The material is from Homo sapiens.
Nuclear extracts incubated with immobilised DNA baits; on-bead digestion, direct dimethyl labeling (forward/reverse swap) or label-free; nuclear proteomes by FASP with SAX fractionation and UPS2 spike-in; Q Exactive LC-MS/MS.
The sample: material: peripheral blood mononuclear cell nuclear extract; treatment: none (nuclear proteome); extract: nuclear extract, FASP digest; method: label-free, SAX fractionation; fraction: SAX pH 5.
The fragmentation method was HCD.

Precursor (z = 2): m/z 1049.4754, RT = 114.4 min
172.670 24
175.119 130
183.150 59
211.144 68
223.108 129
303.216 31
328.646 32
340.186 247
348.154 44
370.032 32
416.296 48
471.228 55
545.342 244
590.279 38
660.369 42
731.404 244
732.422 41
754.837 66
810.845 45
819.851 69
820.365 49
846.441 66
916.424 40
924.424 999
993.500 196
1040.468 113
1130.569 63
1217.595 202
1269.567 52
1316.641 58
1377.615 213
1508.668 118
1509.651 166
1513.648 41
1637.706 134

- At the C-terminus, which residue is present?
  Arginine, written R.

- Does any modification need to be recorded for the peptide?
  Yes. Mods: carbamidomethylation on C7.

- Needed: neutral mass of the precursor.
  First m/z − 1.00728, then × 2: 2096.936 Da.

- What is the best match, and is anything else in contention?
    SYPLEMC[+57.0215]SHFDADEIKR (prob. 99%)

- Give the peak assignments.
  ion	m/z
y1	175.119
int PL-CO	183.150
int PL	211.144
a2	223.108
y2	303.216
int PLE	340.186
b3	348.154
y3	416.296
int PLEM	471.228
y4	545.342
b5	590.279
y5	660.369
y6	731.404
y12++	754.837
y13-NH3++	810.845
y7	846.441
y15++	924.424
y8	993.500
parent-H2O++	1040.468
y9	1130.569
y10	1217.595
y11	1377.615
y12	1508.668
y13	1637.706

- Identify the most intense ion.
  At m/z 924.424 the ion is y15++, which denotes the last 15 residues (PLEMCSHFDADEIKR), charge 2+.

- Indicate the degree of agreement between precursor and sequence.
  Calculated m/z: 1049.4721; error: +3.2 ppm.